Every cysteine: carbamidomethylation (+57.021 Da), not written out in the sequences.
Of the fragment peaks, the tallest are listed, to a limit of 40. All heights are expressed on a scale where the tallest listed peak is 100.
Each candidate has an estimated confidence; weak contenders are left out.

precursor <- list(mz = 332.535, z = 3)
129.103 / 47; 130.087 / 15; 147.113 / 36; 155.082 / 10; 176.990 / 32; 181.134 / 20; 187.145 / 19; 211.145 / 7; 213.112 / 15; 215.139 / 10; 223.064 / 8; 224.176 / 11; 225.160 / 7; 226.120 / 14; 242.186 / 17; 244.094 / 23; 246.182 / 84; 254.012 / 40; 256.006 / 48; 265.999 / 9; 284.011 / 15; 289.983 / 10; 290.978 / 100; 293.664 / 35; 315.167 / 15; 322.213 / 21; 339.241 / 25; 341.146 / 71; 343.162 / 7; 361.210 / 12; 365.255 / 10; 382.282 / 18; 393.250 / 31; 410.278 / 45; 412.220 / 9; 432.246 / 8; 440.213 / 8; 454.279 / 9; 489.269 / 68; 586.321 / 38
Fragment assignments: 147.113: y1+, 246.182: y2+, 361.210: y3+, 432.246: y4+, 489.269: y5+, 586.321: y6+, 293.664: y6++, 242.186: b2+, 339.241: b3+, 410.278: b4+, 129.103: y1-H2O+, 130.087: y1-NH3+, 224.176: b2-H2O+, 225.160: b2-NH3+, 322.213: b3-NH3+, 393.250: b4-NH3+, 382.282: a4+, 155.082: internal PG, 211.145: internal LP, 226.120: internal APG, 244.094: internal GAD, 341.146: internal PGAD, 343.162: internal GADV, 440.213: internal PGADV
Peptide call: KLPAPGADVK, 0.99
Mods: none
Chemical formula: C45H78N12O13
Bond coverage: 8 of 9
Taxon: Homo sapiens
Precursor neutral mass: 994.583 Da

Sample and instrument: Source species: Homo sapiens. The protease used was trypsin. Acquired with HCD fragmentation.